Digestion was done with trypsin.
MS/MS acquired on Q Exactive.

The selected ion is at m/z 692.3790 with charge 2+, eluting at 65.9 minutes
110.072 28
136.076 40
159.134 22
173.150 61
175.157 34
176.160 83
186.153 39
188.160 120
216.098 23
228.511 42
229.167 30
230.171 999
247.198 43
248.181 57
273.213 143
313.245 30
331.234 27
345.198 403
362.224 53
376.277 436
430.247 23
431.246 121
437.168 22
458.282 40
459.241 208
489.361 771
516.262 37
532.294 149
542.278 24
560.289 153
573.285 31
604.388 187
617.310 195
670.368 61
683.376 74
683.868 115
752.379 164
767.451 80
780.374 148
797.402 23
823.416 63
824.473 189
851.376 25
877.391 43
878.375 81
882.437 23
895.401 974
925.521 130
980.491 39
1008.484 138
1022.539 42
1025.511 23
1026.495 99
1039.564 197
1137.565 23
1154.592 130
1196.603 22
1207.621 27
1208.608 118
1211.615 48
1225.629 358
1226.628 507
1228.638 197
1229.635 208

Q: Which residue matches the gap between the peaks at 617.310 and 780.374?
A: Delta = 163.064; match: tyrosine (Y) (residue mass 163.063).

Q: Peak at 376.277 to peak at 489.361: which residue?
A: Here the gap is 113.084, a match for leucine or isoleucine (L/I) with its residue mass of 113.084.

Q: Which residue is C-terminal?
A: Lysine, K.

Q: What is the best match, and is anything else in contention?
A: [TMT6plex]-DNTGYDLK[TMT6plex]
Confidence: 99%

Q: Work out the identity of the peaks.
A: whole tag at 230.171; b6 at 895.401; y2 at 489.361; y1 at 376.277; b1 at 345.198; b2 at 459.241; y7 at 1039.564; b4 at 617.310; y5 at 824.473; y3 at 604.388; a5 at 752.379; b3 at 560.289; a3 at 532.294; b5 at 780.374; b7 at 1008.484; y6 at 925.521; a2 at 431.246; precursor-NH3 2+ at 683.868; b6-NH3 at 878.375; y4 at 767.451; precursor-H2O 2+ at 683.376; b6-H2O at 877.391; y7-NH3 at 1022.539; immonium Y at 136.076; a7 at 980.491; b3-H2O at 542.278; int. NT at 216.098; int. TGYD at 437.168